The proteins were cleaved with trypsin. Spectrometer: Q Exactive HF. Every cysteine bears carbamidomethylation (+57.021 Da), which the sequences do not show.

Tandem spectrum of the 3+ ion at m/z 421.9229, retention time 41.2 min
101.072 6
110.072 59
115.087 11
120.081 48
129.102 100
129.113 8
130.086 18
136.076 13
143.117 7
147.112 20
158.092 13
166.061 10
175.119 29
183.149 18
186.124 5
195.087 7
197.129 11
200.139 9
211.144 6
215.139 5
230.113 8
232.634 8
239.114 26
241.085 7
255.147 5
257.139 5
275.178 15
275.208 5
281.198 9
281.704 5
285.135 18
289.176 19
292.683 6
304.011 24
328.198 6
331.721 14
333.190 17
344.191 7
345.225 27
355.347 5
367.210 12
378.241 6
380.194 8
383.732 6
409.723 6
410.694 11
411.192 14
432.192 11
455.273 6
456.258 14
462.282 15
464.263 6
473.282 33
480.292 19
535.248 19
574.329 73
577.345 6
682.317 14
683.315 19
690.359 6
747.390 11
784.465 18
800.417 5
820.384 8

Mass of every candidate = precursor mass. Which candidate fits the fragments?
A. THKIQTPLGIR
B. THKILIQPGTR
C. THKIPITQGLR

(C)
The counts of b and y ions that match are 6 for A, 6 for B and 10 for C.

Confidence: 0.99
Fragment matches: Q immonium at 101.07; H immonium at 110.07; R immonium at 129.11; y1-NH3+ at 158.09; y1+ at 175.12; b2+ at 239.11; b5++ at 289.18; y3-NH3+ at 328.20; y3+ at 345.23; b3+ at 367.21; y7-H2O++ at 383.73; y4-H2O+ at 455.27; y4-NH3+ at 456.26; b4-H2O+ at 462.28; y4+ at 473.28; b4+ at 480.29; y5+ at 574.33; b5+ at 577.35; y7+ at 784.47